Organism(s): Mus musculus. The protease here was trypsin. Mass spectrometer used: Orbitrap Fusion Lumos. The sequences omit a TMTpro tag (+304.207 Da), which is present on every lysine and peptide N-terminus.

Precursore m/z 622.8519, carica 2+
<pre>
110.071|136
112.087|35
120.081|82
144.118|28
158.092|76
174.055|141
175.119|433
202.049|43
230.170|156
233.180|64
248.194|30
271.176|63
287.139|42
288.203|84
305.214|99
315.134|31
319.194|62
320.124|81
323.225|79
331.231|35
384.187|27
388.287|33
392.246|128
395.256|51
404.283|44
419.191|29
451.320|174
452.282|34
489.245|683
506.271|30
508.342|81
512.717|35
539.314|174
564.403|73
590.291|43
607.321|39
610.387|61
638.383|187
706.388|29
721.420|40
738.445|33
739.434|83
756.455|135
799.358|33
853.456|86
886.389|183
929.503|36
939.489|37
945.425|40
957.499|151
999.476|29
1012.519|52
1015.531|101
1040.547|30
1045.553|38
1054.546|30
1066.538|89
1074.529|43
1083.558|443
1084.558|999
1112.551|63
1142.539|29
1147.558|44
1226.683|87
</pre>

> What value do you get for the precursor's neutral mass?
1243.689 Da, which is the difference m/z − 1.00728 multiplied by 2.

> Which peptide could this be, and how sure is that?
- SFVTW(+31.99)LR	90%

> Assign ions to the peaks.
489.245 is y3-NH3, 175.119 is y1, 638.383 is b3, 539.314 is b2, 957.499 is b5, 392.246 is b1, 305.214 is cleaved tag, 853.456 is y6, 288.203 is y2, 739.434 is b4, 120.081 is imm(F), 158.092 is y1-NH3, 271.176 is y2-NH3, 610.387 is a3, 590.291 is y4-NH3, 721.420 is b4-H2O, 607.321 is y4, 939.489 is b5-H2O, 929.503 is a5, 112.087 is imm(R-NH3), 506.271 is y3, 706.388 is y5, 419.191 is internal VTW(+31.99)

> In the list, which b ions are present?
b1, b2, b3, b4 and b5.

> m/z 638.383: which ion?
Peak m/z 638.383 -> b3: the first 3 residues (SFV), charge 1+.

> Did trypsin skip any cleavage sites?
No missed cleavages.